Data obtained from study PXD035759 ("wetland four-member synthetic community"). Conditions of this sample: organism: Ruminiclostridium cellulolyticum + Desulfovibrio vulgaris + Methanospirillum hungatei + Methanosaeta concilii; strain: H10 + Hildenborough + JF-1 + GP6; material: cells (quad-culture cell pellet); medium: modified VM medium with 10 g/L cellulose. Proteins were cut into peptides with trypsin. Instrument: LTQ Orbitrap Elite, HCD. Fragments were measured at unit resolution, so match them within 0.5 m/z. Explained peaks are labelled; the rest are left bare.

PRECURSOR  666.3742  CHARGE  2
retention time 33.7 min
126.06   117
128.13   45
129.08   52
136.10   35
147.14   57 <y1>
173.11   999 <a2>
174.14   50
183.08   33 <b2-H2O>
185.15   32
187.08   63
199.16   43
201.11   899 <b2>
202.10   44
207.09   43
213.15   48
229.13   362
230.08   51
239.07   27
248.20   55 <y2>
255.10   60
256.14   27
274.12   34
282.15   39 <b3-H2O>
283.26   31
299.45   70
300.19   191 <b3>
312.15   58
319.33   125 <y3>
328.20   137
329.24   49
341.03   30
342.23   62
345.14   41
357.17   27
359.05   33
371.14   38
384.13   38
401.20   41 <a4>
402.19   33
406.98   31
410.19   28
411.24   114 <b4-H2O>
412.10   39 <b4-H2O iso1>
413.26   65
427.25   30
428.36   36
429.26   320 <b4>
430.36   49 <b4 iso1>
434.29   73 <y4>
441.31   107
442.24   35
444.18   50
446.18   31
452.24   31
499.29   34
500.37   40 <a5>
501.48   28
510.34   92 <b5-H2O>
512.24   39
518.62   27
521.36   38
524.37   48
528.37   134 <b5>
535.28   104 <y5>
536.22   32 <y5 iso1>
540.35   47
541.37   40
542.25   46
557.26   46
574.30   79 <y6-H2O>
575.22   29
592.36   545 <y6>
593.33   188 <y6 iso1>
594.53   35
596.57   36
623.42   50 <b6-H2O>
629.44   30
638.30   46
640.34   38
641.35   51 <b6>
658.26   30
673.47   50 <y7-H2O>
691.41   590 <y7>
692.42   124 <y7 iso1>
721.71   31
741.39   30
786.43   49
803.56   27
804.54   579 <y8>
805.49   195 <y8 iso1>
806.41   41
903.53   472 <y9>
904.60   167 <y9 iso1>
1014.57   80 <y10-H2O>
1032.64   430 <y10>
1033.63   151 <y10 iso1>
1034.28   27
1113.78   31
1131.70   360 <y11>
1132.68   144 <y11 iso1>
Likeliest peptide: TVVEVLVGTDATK, firm, 99%
Monoisotopic mass: 1330.7344 Da
Precursor error: -0.4 ppm
Matched intensity: 71%
Bond coverage: 11 of 12
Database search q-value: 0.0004
Neutral mass: 1330.734 Da
Order not shown by the fragments: T1-V2